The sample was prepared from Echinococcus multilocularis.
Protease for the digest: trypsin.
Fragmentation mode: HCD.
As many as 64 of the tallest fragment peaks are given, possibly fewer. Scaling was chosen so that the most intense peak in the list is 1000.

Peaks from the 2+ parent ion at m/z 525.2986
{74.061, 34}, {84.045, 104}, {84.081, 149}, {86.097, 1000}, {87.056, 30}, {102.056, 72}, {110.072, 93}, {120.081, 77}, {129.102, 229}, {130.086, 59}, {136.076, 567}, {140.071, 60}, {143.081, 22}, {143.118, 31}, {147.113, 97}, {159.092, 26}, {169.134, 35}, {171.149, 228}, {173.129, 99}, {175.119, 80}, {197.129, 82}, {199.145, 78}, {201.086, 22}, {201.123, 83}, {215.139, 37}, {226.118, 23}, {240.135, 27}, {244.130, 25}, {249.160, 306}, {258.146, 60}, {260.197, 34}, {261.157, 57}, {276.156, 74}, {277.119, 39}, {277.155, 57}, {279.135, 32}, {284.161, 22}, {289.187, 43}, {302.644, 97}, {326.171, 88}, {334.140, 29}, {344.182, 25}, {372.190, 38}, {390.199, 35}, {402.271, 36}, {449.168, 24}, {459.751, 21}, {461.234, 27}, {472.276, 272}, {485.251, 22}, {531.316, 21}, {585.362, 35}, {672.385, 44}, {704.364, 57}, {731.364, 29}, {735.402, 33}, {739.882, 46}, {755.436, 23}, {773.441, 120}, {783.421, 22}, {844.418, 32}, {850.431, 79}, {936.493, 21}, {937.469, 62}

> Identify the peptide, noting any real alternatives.
#1 LYTSLPVEK | 0.99

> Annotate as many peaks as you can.
- immonium L/I, 86.10
- immonium Y, 136.08
- a2, 249.16
- y4, 472.28
- y1-H2O, 129.10
- immonium K-NH3, 84.08
- y7, 773.44
- immonium E-H2O, 84.05
- y1, 147.11
- internal-PVE, 326.17
- internal-PV, 197.13
- y2, 276.16
- immonium E, 102.06
- y2-H2O, 258.15
- y1-NH3, 130.09
- b2, 277.16
- y5, 585.36
- internal-PV-CO, 169.13
- immonium T, 74.06
- y7-H2O, 755.44
- y8-H2O^2+, 459.75
Looks chimeric with: ISDGFELAAK (2+), giving b2 201.12, y3 289.19, y4 402.27, y5 531.32, y7 735.40, y8 850.43, y9 937.47